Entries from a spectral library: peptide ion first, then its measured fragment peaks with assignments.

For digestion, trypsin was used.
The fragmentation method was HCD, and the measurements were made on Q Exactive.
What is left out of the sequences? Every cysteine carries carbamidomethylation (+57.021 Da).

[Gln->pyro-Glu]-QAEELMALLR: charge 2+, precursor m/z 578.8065
129.066(118)  129.102(55)  130.086(56)
131.081(67)  136.075(108)  147.076(235)
147.113(130)  155.081(53)(a2)  157.061(108)
159.076(80)  159.092(65)  175.071(234)
175.119(195)(y1)  183.076(121)(b2)  185.165(56)
213.087(122)  214.082(141)  228.097(73)
241.081(298)(internal EE-H2O)  259.092(275)(internal EE)  260.197(69)
262.150(53)  271.176(58)(y2-NH3)  284.124(56)(a3)
287.135(61)  288.203(191)(y2)  312.118(252)(b3)
312.155(176)  315.129(59)  316.167(50)(internal LMA)
354.165(69)(internal EEL-H2O)  359.263(97)  372.176(49)(internal EEL)
401.287(259)(y3)  413.167(44)(a4)  423.151(68)(b4-H2O)
425.239(59)  441.160(395)(b4)  453.245(47)
462.230(49)  472.323(642)(y4)  481.754(155)
525.267(73)  526.246(60)  536.237(43)(b5-H2O)
554.245(227)(b5)  571.344(558)  572.347(569)
603.364(999)(y5)  633.290(108)  634.285(66)
685.289(82)(b6)  716.447(511)(y6)  734.409(124)
735.410(249)  821.439(172)  822.442(512)
827.481(45)(y7-H2O)  845.490(153)(y7)  890.433(48)
923.491(133)  962.497(97)  979.502(70)
980.512(422)
Match probability: 99%

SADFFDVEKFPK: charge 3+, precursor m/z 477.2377
120.081(582)(imm. F)  129.102(157)(y1-H2O)  130.065(43)
130.086(41)(y1-NH3)  131.082(999)(a2)  136.076(72)
147.113(114)(y1)  159.077(401)(b2)  166.086(38)
175.086(43)  175.119(44)  188.071(38)
199.181(65)  201.124(21)  217.098(62)
226.155(106)(y2-H2O)  227.175(41)  235.107(733)(internal DF-CO)
240.135(74)(internal EK-H2O)  244.166(356)(y2)  258.145(57)(internal EK)
263.103(373)(internal DF)  267.149(137)(internal FF-CO)  274.103(127)(b3)
295.144(39)(internal FF)  334.140(15)(internal ADF)  344.146(16)(internal DVE)
362.174(15)(internal FDV)  374.223(22)(y6++)  391.233(204)(y3)
392.113(14)  405.214(57)(internal EKF)  410.170(105)(internal DFF)
431.737(43)(y7++)  472.240(87)(internal DVEK)  486.271(17)
491.214(60)(internal FDVE)  499.299(40)  504.282(51)(internal VEKF)
505.272(267)(y8++)  519.330(143)(y4)  525.197(92)(internal DFFD)
560.670(138)  578.810(118)(y9++)  598.363(24)
600.309(20)  601.298(71)  619.309(192)
627.812(18)  630.359(42)(y5-H2O)  636.317(166)(y10++)
647.355(49)  648.371(214)(y5)  671.849(47)
718.394(46)  729.966(15)  738.381(19)
747.438(247)(y6)  748.463(73)  766.374(160)
844.459(22)(y7-H2O)  862.467(478)(y7)  1009.535(370)(y8)
1028.478(76)
Match probability: 99%

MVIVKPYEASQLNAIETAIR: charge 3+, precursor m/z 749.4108
129.103(196)  130.066(58)  136.076(73)(imm. Y)
147.113(56)  158.102(94)  159.092(53)
175.120(137)(y1)  201.124(52)  203.122(505)(a2)
215.140(52)(internal IE-CO)  216.099(74)(internal SQ)  228.135(57)(internal LN)
228.172(70)(internal VK)  231.117(452)(b2)  243.135(73)(internal IE)
288.204(58)(y2)  299.173(70)(internal LNA)  344.201(285)(b3)
359.241(54)(y3)  443.271(127)(b4)  460.289(236)(y4)
461.206(70)(internal PYEA)  518.262(49)(internal KPYE)  539.249(139)
559.806(59)(b10++)  560.279(62)  583.813(79)
589.333(484)(y5)  614.822(64)(b11-H2O++)  672.370(135)
676.312(98)  702.417(599)(y6)  759.405(135)
772.912(100)(b14++)  773.453(453)(y7)  783.437(81)
790.390(52)  801.454(76)  804.389(98)
870.478(170)(y8-NH3)  872.489(158)  887.499(999)(y8)
898.474(51)  903.452(92)  960.522(65)(b8)
974.471(51)  983.551(54)(y9-NH3)  985.564(79)
998.534(87)  1000.578(391)(y9)  1008.556(68)(y18++)
1016.555(115)  1031.554(107)(b9)  1077.496(157)
1097.578(144)  1100.585(69)(b10-H2O)  1111.606(51)(y10-NH3)
1118.598(64)(b10)  1128.643(72)(y10)  1166.617(102)
1246.647(76)(b11)  1265.687(95)  1675.868(51)(y15)
1676.865(68)(y15 13C)
Match probability: 99%

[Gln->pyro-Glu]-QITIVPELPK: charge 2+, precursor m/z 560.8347
120.081(67)  129.102(77)(y1-H2O)  130.065(27)
130.086(27)(y1-NH3)  132.084(142)  133.086(16)
136.076(49)  147.113(88)(y1)  159.092(80)
169.134(48)  170.060(52)  185.165(46)
187.144(190)(internal IT-CO)  188.071(17)  197.129(88)(a2)
201.123(15)  215.139(85)(internal IT)  225.123(21)(b2)
226.155(65)(y2-H2O)  227.103(116)(internal PE)  229.102(14)
244.165(365)(y2)  244.190(12)  248.161(29)
263.084(75)  292.176(18)(y5++)  308.159(99)(b3-H2O)
326.171(276)(b3)  340.186(170)(internal PEL)  342.185(20)
357.249(102)(y3)  393.250(177)  411.260(233)(a4)
419.227(20)  420.212(20)  421.245(214)(b4-H2O)
439.256(285)(b4)  538.325(24)(b5)  583.345(999)(y5)
585.346(22)  606.292(20)  662.327(25)
663.316(45)  664.406(18)(y6-H2O)  666.359(26)
682.413(581)(y6)  701.419(50)  732.336(16)
749.362(86)  750.356(136)  761.296(22)
795.491(59)(y7)  812.456(26)  876.498(50)
896.551(24)(y8)  963.534(212)
Match probability: 99%